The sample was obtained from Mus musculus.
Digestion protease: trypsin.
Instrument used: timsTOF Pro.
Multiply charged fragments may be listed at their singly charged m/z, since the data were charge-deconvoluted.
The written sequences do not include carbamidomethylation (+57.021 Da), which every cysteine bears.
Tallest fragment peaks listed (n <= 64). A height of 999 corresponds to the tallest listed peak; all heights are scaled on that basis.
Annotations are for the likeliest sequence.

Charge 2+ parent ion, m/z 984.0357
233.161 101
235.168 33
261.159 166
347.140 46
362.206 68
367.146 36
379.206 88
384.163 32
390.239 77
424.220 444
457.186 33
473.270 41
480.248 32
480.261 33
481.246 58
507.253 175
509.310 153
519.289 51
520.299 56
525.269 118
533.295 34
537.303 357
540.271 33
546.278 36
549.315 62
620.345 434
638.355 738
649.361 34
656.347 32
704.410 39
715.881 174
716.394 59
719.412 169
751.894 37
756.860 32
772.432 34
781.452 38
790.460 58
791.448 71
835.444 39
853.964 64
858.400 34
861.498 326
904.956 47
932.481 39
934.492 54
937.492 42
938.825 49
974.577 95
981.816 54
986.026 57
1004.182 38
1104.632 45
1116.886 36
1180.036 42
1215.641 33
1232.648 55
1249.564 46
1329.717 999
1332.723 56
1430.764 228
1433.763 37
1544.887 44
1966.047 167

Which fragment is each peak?
549.32 -> y4, 620.35 -> y5, 719.41 -> y6, 790.46 -> y7, 861.50 -> y8, 974.58 -> y9, 1232.65 -> y11, 1329.72 -> y12, 1430.76 -> y13, 715.88 -> y13 2+, 772.43 -> y14 2+, 853.96 -> y15 2+, 261.16 -> b2, 424.22 -> b3, 537.30 -> b4, 638.36 -> b5, 1215.64 -> y11-NH3, 656.35 -> y12-H2O 2+, 519.29 -> b4-H2O, 233.16 -> a2, 509.31 -> a4, 390.24 -> IYI internal

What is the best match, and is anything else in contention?
- FIYITPEELAAVANFIR [very strong, 99%]

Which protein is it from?
DDRGK domain-containing protein 1 (Ddrgk1, Q80WW9), residues 269 to 285.

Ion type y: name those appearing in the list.
y4, y5, y6, y7, y8, y9, y11, y12, y13, y14 and y15.

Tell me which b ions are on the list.
b2, b3, b4 and b5.